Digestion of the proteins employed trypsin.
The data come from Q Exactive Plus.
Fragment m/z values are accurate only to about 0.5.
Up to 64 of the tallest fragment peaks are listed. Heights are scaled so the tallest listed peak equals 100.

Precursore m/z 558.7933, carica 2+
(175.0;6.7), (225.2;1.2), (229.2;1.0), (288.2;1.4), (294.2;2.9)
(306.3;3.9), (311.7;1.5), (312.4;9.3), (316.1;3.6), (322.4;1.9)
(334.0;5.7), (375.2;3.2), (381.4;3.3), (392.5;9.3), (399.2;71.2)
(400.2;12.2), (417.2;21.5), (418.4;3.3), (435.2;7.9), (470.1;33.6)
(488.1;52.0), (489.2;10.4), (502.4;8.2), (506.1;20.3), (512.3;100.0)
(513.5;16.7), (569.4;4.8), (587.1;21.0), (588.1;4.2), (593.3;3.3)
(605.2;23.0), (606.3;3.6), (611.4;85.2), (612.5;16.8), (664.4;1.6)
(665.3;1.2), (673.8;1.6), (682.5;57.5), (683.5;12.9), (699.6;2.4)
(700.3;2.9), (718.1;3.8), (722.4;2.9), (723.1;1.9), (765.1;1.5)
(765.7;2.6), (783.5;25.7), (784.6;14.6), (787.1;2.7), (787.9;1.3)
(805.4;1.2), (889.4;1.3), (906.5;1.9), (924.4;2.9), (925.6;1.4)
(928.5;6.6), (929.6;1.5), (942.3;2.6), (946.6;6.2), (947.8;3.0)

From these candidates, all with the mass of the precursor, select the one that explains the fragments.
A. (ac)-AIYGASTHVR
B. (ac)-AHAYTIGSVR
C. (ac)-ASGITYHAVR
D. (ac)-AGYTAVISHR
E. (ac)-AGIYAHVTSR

Chosen: D ((ac)-AGYTAVISHR). The matched b and y ions number 5 for A, 6 for B, 3 for C, 18 for D and 5 for E.

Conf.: 90%
Peak labels:
  175.0 y1
  294.2 y2-H2O
  312.4 y2
  316.1 b3-H2O
  334.0 b3
  392.5 y7^2+
  399.2 y3
  400.2 y3 iso1
  417.2 b4-H2O
  418.4 b4-H2O iso1
  435.2 b4
  488.1 b5-H2O
  489.2 b5-H2O iso1
  502.4 y9^2+
  506.1 b5
  512.3 y4
  513.5 y4 iso1
  587.1 b6-H2O
  588.1 b6-H2O iso1
  593.3 y5-H2O
  605.2 b6
  606.3 b6 iso1
  611.4 y5
  612.5 y5 iso1
  682.5 y6
  683.5 y6 iso1
  700.3 b7-H2O
  783.5 y7
  784.6 y7 iso1
  805.4 b8
  924.4 b9-H2O
  928.5 y8-H2O
  929.6 y8-H2O iso1
  942.3 b9
  946.6 y8